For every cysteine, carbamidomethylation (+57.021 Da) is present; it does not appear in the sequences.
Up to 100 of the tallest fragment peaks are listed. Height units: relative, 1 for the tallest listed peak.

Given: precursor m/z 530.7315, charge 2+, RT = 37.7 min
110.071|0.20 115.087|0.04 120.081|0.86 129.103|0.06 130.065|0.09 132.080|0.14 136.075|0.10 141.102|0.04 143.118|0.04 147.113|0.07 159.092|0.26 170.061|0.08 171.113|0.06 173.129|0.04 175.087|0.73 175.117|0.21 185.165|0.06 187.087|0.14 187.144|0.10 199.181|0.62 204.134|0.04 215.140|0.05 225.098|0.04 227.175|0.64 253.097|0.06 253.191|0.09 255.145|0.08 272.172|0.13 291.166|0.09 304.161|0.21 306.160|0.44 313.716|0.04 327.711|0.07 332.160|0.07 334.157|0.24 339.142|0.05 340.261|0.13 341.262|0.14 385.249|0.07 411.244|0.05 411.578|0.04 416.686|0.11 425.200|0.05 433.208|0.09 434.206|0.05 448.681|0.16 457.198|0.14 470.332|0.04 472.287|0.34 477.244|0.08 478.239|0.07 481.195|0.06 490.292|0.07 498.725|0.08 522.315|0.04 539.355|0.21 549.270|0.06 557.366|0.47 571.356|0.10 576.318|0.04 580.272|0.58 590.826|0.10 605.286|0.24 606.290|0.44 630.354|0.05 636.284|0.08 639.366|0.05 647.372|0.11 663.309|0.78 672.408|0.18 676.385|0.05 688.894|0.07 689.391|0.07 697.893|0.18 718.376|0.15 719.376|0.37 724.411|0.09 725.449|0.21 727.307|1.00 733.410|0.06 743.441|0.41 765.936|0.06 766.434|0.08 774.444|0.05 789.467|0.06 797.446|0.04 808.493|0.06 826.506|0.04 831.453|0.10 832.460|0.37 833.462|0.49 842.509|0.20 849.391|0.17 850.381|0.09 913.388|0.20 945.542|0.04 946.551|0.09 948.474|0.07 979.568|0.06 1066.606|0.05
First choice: FWM(ox)FEER
Posterior probability: 99%
PTMs: oxidation on M3; Monoisotopic mass: 1059.4484 Da; Precursor mass error: +0.0 ppm; Share of listed intensity explained: 33%; Bonds covered: 6 of 6; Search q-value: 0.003; Order not fixed by the main ion series: none
Annotated peaks:
immonium F: 120.081
immonium W: 159.092
y1: 175.117
y2: 304.161
a2: 306.160
b2: 334.157
y6-CH4SO++: 425.200
y3: 433.208
y6-NH3++: 448.681
y6++: 457.198
b3: 481.195
y4: 580.272
y5-CH4SO: 663.309
y5: 727.307
y6-CH4SO: 849.391
y6: 913.388

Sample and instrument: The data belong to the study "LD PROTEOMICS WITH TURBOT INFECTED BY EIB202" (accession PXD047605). Species sampled: Scophthalmus maximus. The enzyme used for digestion was trypsin. Instrument = Q Exactive HF; fragmentation = HCD.